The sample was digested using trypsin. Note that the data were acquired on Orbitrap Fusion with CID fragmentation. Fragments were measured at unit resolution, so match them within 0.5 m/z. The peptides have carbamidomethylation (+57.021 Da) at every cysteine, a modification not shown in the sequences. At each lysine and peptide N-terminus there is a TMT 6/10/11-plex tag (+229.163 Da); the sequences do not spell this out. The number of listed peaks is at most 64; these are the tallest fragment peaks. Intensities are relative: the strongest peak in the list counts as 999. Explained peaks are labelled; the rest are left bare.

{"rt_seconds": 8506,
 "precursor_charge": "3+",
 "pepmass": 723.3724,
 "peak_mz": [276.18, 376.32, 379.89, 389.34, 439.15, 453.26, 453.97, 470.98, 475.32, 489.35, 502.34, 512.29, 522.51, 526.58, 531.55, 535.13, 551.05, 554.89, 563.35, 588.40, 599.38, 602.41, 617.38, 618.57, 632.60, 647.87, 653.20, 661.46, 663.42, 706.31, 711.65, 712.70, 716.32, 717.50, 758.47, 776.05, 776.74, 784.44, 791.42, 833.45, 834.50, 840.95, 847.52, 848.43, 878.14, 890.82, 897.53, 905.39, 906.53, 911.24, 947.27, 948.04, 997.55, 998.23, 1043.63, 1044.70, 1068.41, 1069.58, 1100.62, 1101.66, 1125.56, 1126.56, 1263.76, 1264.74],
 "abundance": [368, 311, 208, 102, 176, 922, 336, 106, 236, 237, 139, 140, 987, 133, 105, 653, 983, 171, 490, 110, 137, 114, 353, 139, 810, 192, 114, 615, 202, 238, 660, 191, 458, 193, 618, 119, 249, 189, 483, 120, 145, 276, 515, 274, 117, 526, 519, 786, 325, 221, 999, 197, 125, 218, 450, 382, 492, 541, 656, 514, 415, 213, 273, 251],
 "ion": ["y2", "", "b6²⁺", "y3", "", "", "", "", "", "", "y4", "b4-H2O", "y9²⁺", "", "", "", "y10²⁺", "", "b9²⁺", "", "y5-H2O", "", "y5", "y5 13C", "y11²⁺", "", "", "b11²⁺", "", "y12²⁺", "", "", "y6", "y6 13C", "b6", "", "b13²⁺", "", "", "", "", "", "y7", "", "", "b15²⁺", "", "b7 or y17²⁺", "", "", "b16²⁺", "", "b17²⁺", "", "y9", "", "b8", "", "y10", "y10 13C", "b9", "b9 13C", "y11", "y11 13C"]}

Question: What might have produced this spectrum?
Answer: EGGGNNFYGPVMVDLLTR 99%

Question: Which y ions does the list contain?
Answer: y2, y3, y4, y5, y6, y7, y9, y10, y11 and y12.